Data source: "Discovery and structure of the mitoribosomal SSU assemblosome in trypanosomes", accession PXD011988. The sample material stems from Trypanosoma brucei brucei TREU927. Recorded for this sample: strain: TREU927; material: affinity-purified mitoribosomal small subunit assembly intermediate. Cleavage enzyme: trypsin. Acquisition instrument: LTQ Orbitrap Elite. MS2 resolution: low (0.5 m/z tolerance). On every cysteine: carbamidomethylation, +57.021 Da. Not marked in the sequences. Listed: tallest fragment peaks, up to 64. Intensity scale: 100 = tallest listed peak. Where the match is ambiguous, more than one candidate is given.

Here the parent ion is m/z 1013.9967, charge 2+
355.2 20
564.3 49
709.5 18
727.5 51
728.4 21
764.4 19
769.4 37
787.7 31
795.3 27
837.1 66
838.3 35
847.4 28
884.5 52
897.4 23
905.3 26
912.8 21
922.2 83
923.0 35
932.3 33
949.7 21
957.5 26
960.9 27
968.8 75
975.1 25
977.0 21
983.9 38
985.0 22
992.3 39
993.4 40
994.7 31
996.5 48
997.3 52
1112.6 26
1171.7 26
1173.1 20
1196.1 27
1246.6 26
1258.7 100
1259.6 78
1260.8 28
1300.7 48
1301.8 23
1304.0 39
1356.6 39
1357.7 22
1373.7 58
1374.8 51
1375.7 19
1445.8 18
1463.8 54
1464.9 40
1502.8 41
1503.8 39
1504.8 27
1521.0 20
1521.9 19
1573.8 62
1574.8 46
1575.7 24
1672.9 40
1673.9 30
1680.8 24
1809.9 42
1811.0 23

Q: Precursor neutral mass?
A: 2025.979 Da. Working: subtract the proton mass 1.00728 from the m/z, then multiply by 2.

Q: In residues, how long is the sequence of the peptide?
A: It contains 18 residues.

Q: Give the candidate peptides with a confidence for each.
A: LAGLVAEDFVREYGCEAK
Reliability: secure, 99%

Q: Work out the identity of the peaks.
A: y5 (564.3), y6 (727.5), y10 (1258.7), y11 (1373.7), y13 (1573.8), y13^2+ (787.7), y14 (1672.9), y14^2+ (837.1), y16^2+ (922.2), y17^2+ (957.5), b4 (355.2), b8 (769.4), b11 (1171.7), b12 (1300.7), b13 (1463.8), b14 (1521.0), b15 (1680.8), b16 (1809.9), y6-18 (709.5), b13-18 (1445.8), y12 or b14-18 (1502.8), y6 isotope (728.4), y10 isotope (1259.6), b12 isotope (1301.8), y11 isotope (1374.8), b13 isotope (1464.9), b14 isotope (1521.9), y13 isotope (1574.8), y14 isotope (1673.9), b16 isotope (1811.0)

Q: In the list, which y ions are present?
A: y5, y6, y10, y11, y13, y14, y16 and y17.

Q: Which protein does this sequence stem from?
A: RESC1/2 CYTH-like domain-containing protein (Tb07.22O10.680, Q57XL7), residues 455 to 472.

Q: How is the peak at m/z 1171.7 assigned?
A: mz=1171.7; ion=b11; description=the first 11 residues (LAGLVAEDFVR), charge 1+